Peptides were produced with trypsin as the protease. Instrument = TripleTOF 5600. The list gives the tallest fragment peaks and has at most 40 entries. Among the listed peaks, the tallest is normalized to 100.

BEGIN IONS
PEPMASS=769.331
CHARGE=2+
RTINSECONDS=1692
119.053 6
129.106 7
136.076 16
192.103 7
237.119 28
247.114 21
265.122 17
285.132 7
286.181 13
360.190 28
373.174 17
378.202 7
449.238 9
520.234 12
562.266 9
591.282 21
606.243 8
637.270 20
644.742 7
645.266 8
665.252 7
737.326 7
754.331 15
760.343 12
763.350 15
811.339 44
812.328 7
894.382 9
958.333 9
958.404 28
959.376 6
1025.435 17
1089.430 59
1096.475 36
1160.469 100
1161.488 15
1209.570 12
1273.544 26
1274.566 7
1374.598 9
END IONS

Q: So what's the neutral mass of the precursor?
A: Mass (neutral) 1536.647 Da, computed as (m/z − 1.00728) × 2.

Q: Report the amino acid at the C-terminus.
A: Lysine, K.

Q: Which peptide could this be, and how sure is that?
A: YTIAMM[Oxidation]GYAEEDK - 0.85; alternatively YTIAM[Oxidation]MGYAEEDK - 0.15

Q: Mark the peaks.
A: 1160.47: y10; 1089.43: y9; 811.34: y7; 237.12: a2; 360.19: b3-H2O; 1273.54: y11; 637.27: y11 2+; 1025.44: y9-CH4SO; 265.12: b2; 373.17: y3-H2O; 136.08: immonium Y; 754.33: y6; 520.23: y4; 894.38: y8-CH4SO; 449.24: b4; 562.27: b5-H2O; 1374.60: y12; 378.20: b3

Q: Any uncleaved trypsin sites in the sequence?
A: Zero.

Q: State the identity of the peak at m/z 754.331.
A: That peak, m/z 754.331, is y6: the last 6 residues (YAEEDK), charge 1+.

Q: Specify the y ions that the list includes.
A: y4, y6, y7, y9, y10, y11 and y12.